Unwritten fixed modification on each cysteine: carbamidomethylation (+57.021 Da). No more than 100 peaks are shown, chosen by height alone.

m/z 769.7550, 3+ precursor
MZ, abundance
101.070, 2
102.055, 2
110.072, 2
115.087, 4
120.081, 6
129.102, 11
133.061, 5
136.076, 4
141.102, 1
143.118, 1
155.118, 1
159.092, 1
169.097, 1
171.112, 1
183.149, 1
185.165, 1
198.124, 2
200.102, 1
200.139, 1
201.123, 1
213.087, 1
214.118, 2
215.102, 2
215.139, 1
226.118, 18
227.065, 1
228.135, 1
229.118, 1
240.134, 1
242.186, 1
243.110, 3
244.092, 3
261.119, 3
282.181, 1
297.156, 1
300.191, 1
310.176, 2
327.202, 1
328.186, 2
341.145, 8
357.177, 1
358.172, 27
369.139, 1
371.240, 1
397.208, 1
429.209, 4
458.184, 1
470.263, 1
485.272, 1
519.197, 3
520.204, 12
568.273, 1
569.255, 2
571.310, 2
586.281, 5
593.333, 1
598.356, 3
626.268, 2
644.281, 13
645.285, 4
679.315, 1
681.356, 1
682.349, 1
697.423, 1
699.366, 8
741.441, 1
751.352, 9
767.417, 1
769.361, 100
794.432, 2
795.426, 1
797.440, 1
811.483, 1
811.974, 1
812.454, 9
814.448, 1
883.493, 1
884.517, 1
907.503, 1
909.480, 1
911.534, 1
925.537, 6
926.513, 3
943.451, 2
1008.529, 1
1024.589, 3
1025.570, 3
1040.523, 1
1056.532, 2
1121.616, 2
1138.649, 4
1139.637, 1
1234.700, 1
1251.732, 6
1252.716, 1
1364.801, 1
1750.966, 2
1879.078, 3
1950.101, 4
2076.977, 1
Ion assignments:
mz,ion
133.061,y1+ +N
261.119,y2+ +Q
358.172,y3+ +P
429.209,y4+ +A
943.451,y8+
1056.532,y9+ +L
215.102,b2+ +[+42.0106]-AT
328.186,b3+ +L
571.310,b5+ +KD
699.366,b6+ +Q
812.454,b7+ +L
925.537,b8+ +I
1138.649,b10+ +VN
1251.732,b11+ +L
1364.801,b12+ +L
811.483,b14++ +KE
1879.078,b16+ +EQ
1950.101,b17+ +A
243.110,y2-H2O+
244.092,y2-NH3+
341.145,y3-NH3+
310.176,b3-H2O+
681.356,b6-H2O+
682.349,b6-NH3+
794.432,b7-H2O+
1121.616,b10-NH3+
1234.700,b11-NH3+
300.191,a3+
141.102,AP-CO internal
169.097,AP internal
198.124,PQ-CO internal
200.102,QA internal
200.139,NL-CO internal
214.118,VN internal
215.139,TL internal
226.118,PQ internal
228.135,NL internal
242.186,LK internal
297.156,QAP internal
327.202,IVN internal
357.177,DQL internal
470.263,DQLI internal
485.272,LKDQ internal
101.070,Imm-Q
102.055,Imm-E
Best match: [+42.0106]-ATLKDQLIVNLLKEEQAPQN
Posterior probability: 99%
Mods: acetylation on the N-terminus | Elemental formula: C101H171N27O34 | Theoretical neutral mass: 2306.2482 Da | Share of listed intensity explained: 40% | Cleavages seen: 14 of 19 | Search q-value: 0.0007

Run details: Sample organism: Mus musculus. Sample details: extract: 80% acetonitrile supernatant, HLB solid phase extraction, reduced and alkylated peptides. These are peptides measured without any protease digest. The mass spectrometer used for acquisition was Q Exactive.